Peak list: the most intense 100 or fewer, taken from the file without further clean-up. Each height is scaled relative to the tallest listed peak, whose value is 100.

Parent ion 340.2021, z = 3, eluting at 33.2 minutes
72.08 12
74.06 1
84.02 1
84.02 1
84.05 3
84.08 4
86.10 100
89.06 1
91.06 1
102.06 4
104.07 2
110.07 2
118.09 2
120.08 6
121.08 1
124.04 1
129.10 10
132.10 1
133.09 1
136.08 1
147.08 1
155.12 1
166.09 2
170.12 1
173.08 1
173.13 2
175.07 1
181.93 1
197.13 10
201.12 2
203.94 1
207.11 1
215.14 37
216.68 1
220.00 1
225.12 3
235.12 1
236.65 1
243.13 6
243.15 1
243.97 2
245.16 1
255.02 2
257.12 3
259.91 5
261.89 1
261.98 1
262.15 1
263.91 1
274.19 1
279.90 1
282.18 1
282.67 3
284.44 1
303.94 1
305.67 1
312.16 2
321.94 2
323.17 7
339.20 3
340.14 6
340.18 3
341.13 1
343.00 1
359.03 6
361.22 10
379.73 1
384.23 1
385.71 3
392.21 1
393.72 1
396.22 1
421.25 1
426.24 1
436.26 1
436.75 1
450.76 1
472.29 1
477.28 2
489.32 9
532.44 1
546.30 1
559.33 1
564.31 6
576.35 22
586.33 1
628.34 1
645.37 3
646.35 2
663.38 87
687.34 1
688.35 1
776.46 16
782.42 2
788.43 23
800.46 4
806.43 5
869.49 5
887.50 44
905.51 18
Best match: IEISSKSRV
Match confidence: 99%
Formula: C43H79N13O15
Theoretical neutral mass: 1017.5819 Da
Error: +2.6 ppm
Backbone bonds with an ion: 8 of 8
Neutral mass: 1017.584 Da
Order not shown by the fragments: none
Interpreted peaks:
118.09: y1
274.19: y2
361.22: y3
489.32: y4
245.16: y4^2+
576.35: y5
663.38: y6
776.46: y7
905.51: y8
243.13: b2
472.29: y4-NH3
236.65: y4-NH3^2+
559.33: y5-NH3
645.37: y6-H2O
646.35: y6-NH3
379.73: y7-H2O^2+
887.50: y8-H2O
225.12: b2-H2O
215.14: a2
147.08: internal SS-CO
173.13: internal IS-CO
175.07: internal SS
201.12: internal IS
72.08: imm V
84.05: imm E-H2O
84.08: imm K-NH3
86.10: imm L/I
102.06: imm E

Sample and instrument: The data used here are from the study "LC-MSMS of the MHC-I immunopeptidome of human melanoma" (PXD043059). The sample under study is from Homo sapiens. Sample details: extract: MHC class I immunoprecipitated peptides. No enzymatic digestion preceded the measurement of these peptides. For these measurements the instrument was orbitrap.